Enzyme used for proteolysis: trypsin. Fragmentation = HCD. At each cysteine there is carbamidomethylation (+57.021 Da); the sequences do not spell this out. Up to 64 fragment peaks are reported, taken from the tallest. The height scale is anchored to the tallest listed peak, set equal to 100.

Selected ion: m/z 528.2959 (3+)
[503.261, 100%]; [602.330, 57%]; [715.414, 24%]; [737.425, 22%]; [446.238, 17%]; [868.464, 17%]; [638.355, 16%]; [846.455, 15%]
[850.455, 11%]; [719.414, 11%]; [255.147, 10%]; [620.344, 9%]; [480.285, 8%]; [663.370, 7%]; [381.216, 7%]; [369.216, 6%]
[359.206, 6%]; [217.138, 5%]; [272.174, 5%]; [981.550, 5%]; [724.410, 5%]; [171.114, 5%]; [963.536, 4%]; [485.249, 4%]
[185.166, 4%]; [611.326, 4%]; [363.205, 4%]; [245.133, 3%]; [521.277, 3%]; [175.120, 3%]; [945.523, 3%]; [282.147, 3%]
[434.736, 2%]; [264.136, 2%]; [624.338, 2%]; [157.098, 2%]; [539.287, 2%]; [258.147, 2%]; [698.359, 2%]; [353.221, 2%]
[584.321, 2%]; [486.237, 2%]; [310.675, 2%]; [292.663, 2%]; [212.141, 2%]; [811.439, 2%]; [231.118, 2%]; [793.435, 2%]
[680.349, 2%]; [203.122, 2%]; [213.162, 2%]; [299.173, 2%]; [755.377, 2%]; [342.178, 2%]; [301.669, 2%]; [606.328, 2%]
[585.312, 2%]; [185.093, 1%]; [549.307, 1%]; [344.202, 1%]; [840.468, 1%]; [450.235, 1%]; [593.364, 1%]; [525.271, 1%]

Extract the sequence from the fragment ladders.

At charge 3+, a precursor m/z of 528.2959 gives a neutral mass of 1581.866 Da.

y ions read from the C-terminal end; the starting point is water plus a proton (19.018):
y1 175.120: +156.102 = R
y2 272.174: +97.054 = P
y3 359.206: +87.032 = S
y4 446.238: +87.032 = S
y5 503.261: +57.023 = G
y6 602.330: +99.069 = V
y7 715.414: +113.084 = L/I
y8 846.455: +131.041 = M
y9 945.523: +99.068 = V
The gap from the last y ion to the whole peptide (MH+) is 637.35, which corresponds to a gap, left open

b ions, from the N-terminus, starting at a proton (1.007):
b2 171.114: +170.107 = a gap (could be A + V, or G + L/I, in either order)
b3 258.147: +87.033 = S
b(n) 539.287: +281.140 = a gap, left open
b(n) 638.355: +99.068 = V
b(n) 737.425: +99.070 = V
b(n) 868.464: +131.039 = M
b(n) 981.550: +113.086 = L/I

Partial sequence: (170.107 Da)S(281.140 Da)VVMLVGSSPR. Read L as L or I.

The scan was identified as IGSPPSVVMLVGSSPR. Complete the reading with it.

IG accounts for the 170.107 gap (calc. 170.106).
PPS accounts for the 281.140 gap (calc. 281.138).
Its calculated mass is 1581.855 Da, and the precursor gives 1581.866.

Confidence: confident, 99%
Fragment assignments:
- internal VG, 157.098
- b2, 171.114
- y1, 175.120
- internal SP, 185.093
- internal LV-CO, 185.166
- internal VM-CO, 203.122
- internal LV, 213.162
- internal ML-CO, 217.138
- internal VM, 231.118
- internal ML, 245.133
- y2-NH3, 255.147
- b3, 258.147
- internal SPP-H2O, 264.136
- y2, 272.174
- internal SPP, 282.147
- y6-H2O^2, 292.663
- y6^2, 301.669
- y3-NH3, 342.178
- internal VML, 344.202
- y3, 359.206
- internal PPSV, 381.216
- y4, 446.238
- internal PPSVV, 480.285
- y5-H2O, 485.249
- y5-NH3, 486.237
- y5, 503.261
- b6-H2O, 521.277
- b6, 539.287
- y6-H2O, 584.321
- y6, 602.330
- y12-NH3^2, 606.328
- internal PPSVVM, 611.326
- b7-H2O, 620.344
- b7, 638.355
- y13^2, 663.370
- y7, 715.414
- b8-H2O, 719.414
- b8, 737.425
- a9, 840.468
- y8, 846.455
- b9-H2O, 850.455
- b9, 868.464
- y9, 945.523
- b10-H2O, 963.536
- b10, 981.550